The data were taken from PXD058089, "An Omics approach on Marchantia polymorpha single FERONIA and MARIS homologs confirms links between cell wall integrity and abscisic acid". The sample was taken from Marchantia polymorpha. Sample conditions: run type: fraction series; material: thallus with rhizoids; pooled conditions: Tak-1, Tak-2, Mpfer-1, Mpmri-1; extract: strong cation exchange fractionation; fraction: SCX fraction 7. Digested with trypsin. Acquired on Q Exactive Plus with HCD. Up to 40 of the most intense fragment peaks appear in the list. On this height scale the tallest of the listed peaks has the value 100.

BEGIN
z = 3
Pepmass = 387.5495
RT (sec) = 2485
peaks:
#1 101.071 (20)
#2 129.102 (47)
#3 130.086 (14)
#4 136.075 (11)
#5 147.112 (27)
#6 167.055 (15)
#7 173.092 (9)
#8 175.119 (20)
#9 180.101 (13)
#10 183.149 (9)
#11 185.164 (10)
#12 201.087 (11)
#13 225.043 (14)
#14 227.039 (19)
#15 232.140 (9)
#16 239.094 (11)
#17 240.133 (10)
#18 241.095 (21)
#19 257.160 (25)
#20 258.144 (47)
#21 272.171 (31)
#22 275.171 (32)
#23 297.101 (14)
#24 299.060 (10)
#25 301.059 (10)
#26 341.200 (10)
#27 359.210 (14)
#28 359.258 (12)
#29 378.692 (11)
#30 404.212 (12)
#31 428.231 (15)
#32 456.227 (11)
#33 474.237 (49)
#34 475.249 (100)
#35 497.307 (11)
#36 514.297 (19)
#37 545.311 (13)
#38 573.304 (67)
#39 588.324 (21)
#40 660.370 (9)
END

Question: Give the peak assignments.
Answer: y4 = 475.249 | b5 = 573.304 | b4 = 474.237 | y1-H2O = 129.102 | y2-NH3 = 258.144 | y2 = 275.171 | y1 = 147.112 | y2-H2O = 257.160 | Imm-Q = 101.071 | b3 = 359.210 | y1-NH3 = 130.086 | a5 = 545.311 | y3 = 404.212 | internal AE = 201.087 | b4-H2O = 456.227 | b3-H2O = 341.200 | internal AE-CO = 173.092

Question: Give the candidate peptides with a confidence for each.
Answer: KMVDVLAEQK [firm, 99%]